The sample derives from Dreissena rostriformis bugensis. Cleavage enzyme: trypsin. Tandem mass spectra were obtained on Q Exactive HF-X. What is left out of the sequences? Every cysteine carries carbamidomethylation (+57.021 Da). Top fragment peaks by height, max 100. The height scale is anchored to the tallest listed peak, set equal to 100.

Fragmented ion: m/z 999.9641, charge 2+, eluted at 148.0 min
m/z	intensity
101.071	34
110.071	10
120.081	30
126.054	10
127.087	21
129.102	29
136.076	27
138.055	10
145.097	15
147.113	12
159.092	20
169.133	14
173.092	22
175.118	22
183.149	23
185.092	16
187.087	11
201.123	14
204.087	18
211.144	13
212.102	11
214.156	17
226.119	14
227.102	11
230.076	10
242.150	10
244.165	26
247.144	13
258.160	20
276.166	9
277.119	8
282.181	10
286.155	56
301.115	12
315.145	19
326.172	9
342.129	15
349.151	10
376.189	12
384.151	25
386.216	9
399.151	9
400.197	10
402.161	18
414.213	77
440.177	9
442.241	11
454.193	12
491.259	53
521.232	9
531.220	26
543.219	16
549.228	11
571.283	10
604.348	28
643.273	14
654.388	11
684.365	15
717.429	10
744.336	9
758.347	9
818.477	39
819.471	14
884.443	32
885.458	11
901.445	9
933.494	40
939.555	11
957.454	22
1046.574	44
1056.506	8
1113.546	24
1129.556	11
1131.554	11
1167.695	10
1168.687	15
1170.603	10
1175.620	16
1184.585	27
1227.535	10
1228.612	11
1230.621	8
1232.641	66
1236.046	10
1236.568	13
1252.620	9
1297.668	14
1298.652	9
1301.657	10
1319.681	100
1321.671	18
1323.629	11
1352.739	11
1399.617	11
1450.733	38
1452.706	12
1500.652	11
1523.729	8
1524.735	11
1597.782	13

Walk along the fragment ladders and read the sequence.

The precursor is at m/z 999.9641, its charge is 2+, and its neutral mass is 1997.914 Da.

Start at 19.018 (water plus a proton) and follow the y series from the C-terminus:
y1 175.118: +156.100 = R
y2 276.166: +101.048 = T
y4 491.259: +215.093 = a gap, perhaps N + T, or Q + S
y5 604.348: +113.089 = L/I
y6 717.429: +113.081 = L/I
y7 818.477: +101.048 = T
y8 933.494: +115.017 = D
y9 1046.574: +113.080 = L/I
y10 1175.620: +129.046 = E
y11 1232.641: +57.021 = G
y12 1319.681: +87.040 = S
y13 1450.733: +131.052 = M
y14 1597.782: +147.049 = F
Gap between the last y ion and the whole peptide (MH+): 401.14 = residues left unassigned

b series, N-terminal residue first, counted from a proton (1.007):
b2 173.092: +172.085 = a gap, perhaps A + T
b(n) 402.161: +229.069 = a gap, perhaps D + N
b(n) 549.228: +147.067 = F

Together the steps give [172.085][229.069]FMSGELDTLL[215.093]TR, with each open stretch written as its mass. L stands for leucine or isoleucine, which have the same mass.

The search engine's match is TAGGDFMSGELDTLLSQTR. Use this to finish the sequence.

Gap 172.085 -> TA (172.085)
Gap 229.069 -> GGD (229.070)
Gap 215.093 -> SQ (215.091)
Peptide mass: 1997.936 Da (calculated).

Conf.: 0.90
Fragment ions: imm(Q) = 101.071, imm(F) = 120.081, a_2 = 145.097, b_2 = 173.092, y_1 = 175.118, b_3-H2O = 212.102, int(GGD) = 230.076, y_2-H2O = 258.160, y_2 = 276.166, int(AGGD) = 301.115, b_5-H2O = 384.151, y_3-H2O = 386.216, b_5 = 402.161, y_4 = 491.259, a_6 = 521.232, b_6-H2O = 531.220, b_6 = 549.228, y_5 = 604.348, y_6 = 717.429, y_7 = 818.477, y_8 = 933.494, y_9 = 1046.574, y_10 = 1175.620, y_11 = 1232.641, y_12-H2O = 1301.657, y_12 = 1319.681, y_13 = 1450.733, y_14 = 1597.782